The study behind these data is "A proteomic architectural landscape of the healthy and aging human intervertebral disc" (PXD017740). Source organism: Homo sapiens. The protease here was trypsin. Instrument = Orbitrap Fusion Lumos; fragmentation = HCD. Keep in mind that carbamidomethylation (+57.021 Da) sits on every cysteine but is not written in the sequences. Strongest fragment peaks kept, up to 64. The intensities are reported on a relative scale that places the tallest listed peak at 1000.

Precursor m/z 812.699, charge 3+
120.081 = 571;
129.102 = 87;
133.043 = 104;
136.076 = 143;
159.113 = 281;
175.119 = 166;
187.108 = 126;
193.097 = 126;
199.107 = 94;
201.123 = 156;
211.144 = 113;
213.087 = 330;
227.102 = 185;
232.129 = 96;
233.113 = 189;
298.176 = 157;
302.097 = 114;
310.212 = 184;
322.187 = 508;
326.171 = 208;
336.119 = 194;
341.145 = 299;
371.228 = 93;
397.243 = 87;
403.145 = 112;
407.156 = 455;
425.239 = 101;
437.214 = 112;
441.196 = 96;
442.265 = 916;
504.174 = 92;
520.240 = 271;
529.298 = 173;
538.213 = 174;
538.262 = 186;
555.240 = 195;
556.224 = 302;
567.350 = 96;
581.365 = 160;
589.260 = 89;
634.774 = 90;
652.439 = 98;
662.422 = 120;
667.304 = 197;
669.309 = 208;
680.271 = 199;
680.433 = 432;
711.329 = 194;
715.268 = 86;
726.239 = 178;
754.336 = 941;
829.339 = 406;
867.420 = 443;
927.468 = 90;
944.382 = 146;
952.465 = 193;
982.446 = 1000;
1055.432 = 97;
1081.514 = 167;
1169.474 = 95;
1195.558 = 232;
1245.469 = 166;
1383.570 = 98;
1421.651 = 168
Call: SVPDIDDICPENVDISETDFR
Probability correct: 0.99
Molecular formula: C102H158N26O41S
Calculated monoisotopic mass: 2435.0798 Da
Share of listed intensity explained: 49%
Cleavages seen: 12 of 20
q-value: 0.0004
Source protein: Thrombospondin-1 (THBS1, P07996)
Residues: 938-958
Organism: Homo sapiens
Cleavage: one end was not made by the enzyme
Fragment annotation:
120.081 = 571 (imm F);
129.102 = 87 (unknown);
133.043 = 104 (imm C(cam));
136.076 = 143 (unknown);
159.113 = 281 (a2);
175.119 = 166 (y1);
187.108 = 126 (b2);
193.097 = 126 (unknown);
199.107 = 94 (unknown);
201.123 = 156 (unknown);
211.144 = 113 (unknown);
213.087 = 330 (unknown);
227.102 = 185 (unknown);
232.129 = 96 (unknown);
233.113 = 189 (unknown);
298.176 = 157 (unknown);
302.097 = 114 (unknown);
310.212 = 184 (unknown);
322.187 = 508 (y2);
326.171 = 208 (int(PDI));
336.119 = 194 (unknown);
341.145 = 299 (int(PEN));
371.228 = 93 (unknown);
397.243 = 87 (unknown);
403.145 = 112 (unknown);
407.156 = 455 (unknown);
425.239 = 101 (int(VPDI));
437.214 = 112 (y3);
441.196 = 96 (int(PDID));
442.265 = 916 (unknown);
504.174 = 92 (int(DDIC));
520.240 = 271 (unknown);
529.298 = 173 (unknown);
538.213 = 174 (unknown);
538.262 = 186 (y4);
555.240 = 195 (int(PENVD));
556.224 = 302 (int(PDIDD));
567.350 = 96 (unknown);
581.365 = 160 (unknown);
589.260 = 89 (unknown);
634.774 = 90 (unknown);
652.439 = 98 (unknown);
662.422 = 120 (unknown);
667.304 = 197 (y5);
669.309 = 208 (int(PDIDDI));
680.271 = 199 (unknown);
680.433 = 432 (unknown);
711.329 = 194 (y12²⁺);
715.268 = 86 (unknown);
726.239 = 178 (unknown);
754.336 = 941 (y6);
829.339 = 406 (unknown);
867.420 = 443 (y7);
927.468 = 90 (unknown);
944.382 = 146 (unknown);
952.465 = 193 (unknown);
982.446 = 1000 (y8);
1055.432 = 97 (unknown);
1081.514 = 167 (y9);
1169.474 = 95 (unknown);
1195.558 = 232 (y10);
1245.469 = 166 (unknown);
1383.570 = 98 (unknown);
1421.651 = 168 (y12)